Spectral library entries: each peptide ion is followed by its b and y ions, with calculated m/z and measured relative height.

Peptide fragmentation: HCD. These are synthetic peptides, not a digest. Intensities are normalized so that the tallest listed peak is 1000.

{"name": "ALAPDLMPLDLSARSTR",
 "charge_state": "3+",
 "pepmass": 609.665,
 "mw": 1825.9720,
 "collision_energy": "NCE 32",
 "peaks": [[175.1190, 84, "y1"], [185.1284, 411, "b2"], [256.1656, 49, "b3"], [395.7301, 137, "y7²⁺"], [509.7856, 34, "y9²⁺"], [558.3120, 850, "y10²⁺"], [623.8323, 343, "y11²⁺"], [680.3743, 557, "y12²⁺"], [737.8878, 428, "y13²⁺"], [786.4141, 1000, "y14²⁺"], [790.4530, 88, "y7"], [821.9327, 289, "y15²⁺"]]}

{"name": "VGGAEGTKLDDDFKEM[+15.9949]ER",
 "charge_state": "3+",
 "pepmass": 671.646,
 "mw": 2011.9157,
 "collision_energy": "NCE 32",
 "peaks": [[157.0972, 345, "b2"], [175.1190, 218, "y1"], [214.1186, 478, "b3"], [285.1557, 146, "b4"], [304.1616, 63, "y2"], [354.6709, 233, "y5²⁺"], [414.1983, 61, "b5"], [428.2051, 1000, "y6²⁺"], [451.1969, 133, "y3"], [471.2198, 14, "b6"], [485.7186, 169, "y7²⁺"], [543.2321, 196, "y8²⁺"], [579.7673, 26, "b12²⁺"], [580.2396, 664, "y4"], [600.7455, 57, "y9²⁺"], [653.3015, 20, "b13²⁺"], [657.2875, 109, "y10²⁺"], [700.3624, 32, "b8"], [708.3345, 267, "y5"], [721.3350, 194, "y11²⁺"], [771.8589, 128, "y12²⁺"], [781.8703, 21, "b15²⁺"], [800.3696, 665, "y13²⁺"], [813.4465, 49, "b9"], [855.3880, 178, "b16²⁺"], [855.4029, 178, "y6"], [864.8909, 365, "y14²⁺"], [900.4094, 109, "y15²⁺"], [919.9093, 46, "b17²⁺"], [928.4734, 111, "b10"], [928.9202, 312, "y16²⁺"], [957.4309, 931, "y17²⁺"], [970.4299, 128, "y7"], [1043.5004, 73, "b11"], [1085.4568, 101, "y8"], [1158.5273, 219, "b12"], [1200.4838, 183, "y9"], [1305.5957, 31, "b13"], [1313.5677, 138, "y10"], [1441.6627, 24, "y11"]]}

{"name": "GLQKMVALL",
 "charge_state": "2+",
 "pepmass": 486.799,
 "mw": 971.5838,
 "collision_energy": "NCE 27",
 "peaks": [[132.1019, 1000, "y1"], [171.1128, 88, "b2"], [245.1860, 252, "y2"], [299.1714, 29, "b3"], [316.2231, 23, "y3"], [329.1913, 19, "b6²⁺"], [364.7098, 24, "b7²⁺"], [401.7464, 26, "y7²⁺"], [558.3068, 76, "b5"], [657.3752, 186, "b6"], [674.4269, 61, "y6"], [728.4124, 785, "b7"], [802.4855, 87, "y7"]]}

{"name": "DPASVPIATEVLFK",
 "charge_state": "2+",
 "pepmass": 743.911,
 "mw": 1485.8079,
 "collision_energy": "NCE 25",
 "peaks": [[147.1128, 6, "y1"], [213.0870, 40, "b2"], [284.1241, 97, "b3"], [294.1812, 10, "y2"], [371.1561, 126, "b4"], [407.2653, 9, "y3"], [470.2245, 108, "b5"], [506.3337, 11, "y4"], [509.3026, 49, "y9²⁺"], [558.8368, 18, "y10²⁺"], [567.2773, 4, "b6"], [635.3763, 8, "y5"], [637.8714, 1, "y12²⁺"], [680.3614, 5, "b7"], [686.3978, 17, "y13²⁺"], [736.4240, 16, "y6"], [751.3985, 4, "b8"], [807.4611, 23, "y7"], [920.5452, 16, "y8"], [981.4888, 1, "b10"], [1017.5979, 1000, "y9"], [1080.5571, 3, "b11"], [1116.6664, 76, "y10"], [1193.6412, 3, "b12"], [1203.6984, 78, "y11"], [1274.7355, 20, "y12"], [1340.7096, 1, "b13"]]}

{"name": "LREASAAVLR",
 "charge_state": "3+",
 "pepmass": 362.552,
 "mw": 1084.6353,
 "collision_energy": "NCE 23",
 "peaks": [[175.1190, 134, "y1"], [194.1394, 116, "y3²⁺"], [229.6579, 126, "y4²⁺"], [270.1924, 29, "b2"], [279.1557, 79, "b5²⁺"], [288.2030, 756, "y2"], [308.6925, 15, "y6²⁺"], [314.6743, 66, "b6²⁺"], [350.1928, 46, "b7²⁺"], [387.2714, 1000, "y3"], [399.2350, 55, "b3"], [458.3085, 976, "y4"], [470.2722, 177, "b4"], [486.7829, 60, "y9²⁺"], [529.3456, 279, "y5"], [557.3042, 463, "b5"], [616.3777, 63, "y6"], [628.3413, 724, "b6"], [699.3784, 389, "b7"]]}

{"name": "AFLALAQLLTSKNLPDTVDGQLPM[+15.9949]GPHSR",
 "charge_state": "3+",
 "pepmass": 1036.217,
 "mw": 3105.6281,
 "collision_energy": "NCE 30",
 "peaks": [[175.1190, 197, "y1"], [219.1128, 244, "b2"], [262.1510, 108, "y2"], [332.1969, 601, "b3"], [399.1898, 302, "y7²⁺"], [403.2340, 451, "b4"], [496.2627, 133, "y4"], [516.3181, 271, "b5"], [548.2719, 163, "y10²⁺"], [587.3552, 316, "b6"], [715.4138, 183, "b7"], [797.3723, 1000, "y7"], [811.8832, 182, "y15²⁺"], [828.4978, 128, "b8"], [899.5091, 124, "b17²⁺"], [910.4564, 257, "y8"], [1033.0103, 154, "y19²⁺"], [1083.5341, 158, "y20²⁺"], [1095.5364, 330, "y10"], [1140.0760, 170, "y21²⁺"], [1196.6180, 231, "y22²⁺"], [1210.5634, 296, "y11"], [1296.1659, 340, "y24²⁺"], [1484.8835, 262, "b14"], [1622.7592, 244, "y15"]]}